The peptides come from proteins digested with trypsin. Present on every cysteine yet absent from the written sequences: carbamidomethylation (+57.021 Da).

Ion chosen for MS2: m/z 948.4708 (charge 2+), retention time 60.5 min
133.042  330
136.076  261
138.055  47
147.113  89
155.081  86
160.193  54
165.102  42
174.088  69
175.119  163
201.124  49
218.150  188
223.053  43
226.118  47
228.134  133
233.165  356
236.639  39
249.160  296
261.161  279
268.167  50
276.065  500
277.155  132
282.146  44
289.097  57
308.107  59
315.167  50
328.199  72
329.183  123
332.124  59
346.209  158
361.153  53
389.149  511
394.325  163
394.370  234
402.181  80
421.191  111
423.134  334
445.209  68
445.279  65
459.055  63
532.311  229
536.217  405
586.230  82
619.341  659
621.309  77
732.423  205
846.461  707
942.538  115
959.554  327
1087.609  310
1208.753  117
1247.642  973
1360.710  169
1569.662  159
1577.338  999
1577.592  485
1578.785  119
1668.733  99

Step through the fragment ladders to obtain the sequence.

Precursor m/z = 948.4708, charge = 2+, neutral mass = 1894.927 Da.

For the y series, read from the C-terminus and start from water plus a proton (19.018):
y1 147.113: +128.095 = K
y2 218.150: +71.037 = A
y3 346.209: +128.059 = Q
y4 445.279: +99.070 = V
y5 532.311: +87.032 = S
y6 619.341: +87.030 = S
y7 732.423: +113.082 = L/I
y8 846.461: +114.038 = N
y9 959.554: +113.093 = L/I
y10 1087.609: +128.055 = Q
y11 1247.642: +160.033 = C(+57.02)
y12 1360.710: +113.068 = L/I
The gap from the last y ion to the whole peptide (MH+) is 535.22, which corresponds to a gap (residues unknown)

b series | from N-terminus | start H+ (1.007):
b2 261.161: +260.154 = tentatively F + L/I, order unknown
b3 421.191: +160.030 = C(+57.02)
b4 536.217: +115.026 = D

What the steps support is {260.154}CDLCQLNLSSVQAK; they leave the rest open. Read L as L or I.

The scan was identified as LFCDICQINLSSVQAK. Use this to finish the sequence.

Gap 260.154 -> LF (260.152)
Peptide mass: 1894.928 Da (calculated).

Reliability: very high, 99%
Fragment matches: y1 = 147.11 | y2 = 218.15 | y3 = 346.21 | y4 = 445.28 | y5 = 532.31 | y6 = 619.34 | y7 = 732.42 | y8 = 846.46 | y9 = 959.55 | y10 = 1087.61 | y11 = 1247.64 | y12 = 1360.71 | b2 = 261.16 | b3 = 421.19 | b4 = 536.22 | y2-NH3 = 201.12 | y3-H2O = 328.20 | y3-NH3 = 329.18 | y9-NH3 = 942.54 | a2 = 233.17 | int IN = 228.13 | int CD = 276.07 | int CQ = 289.10 | int FC = 308.11 | int NLS = 315.17 | int CDI = 389.15 | int ICQ = 402.18 | int FCD = 423.13 | imm C(cam) = 133.04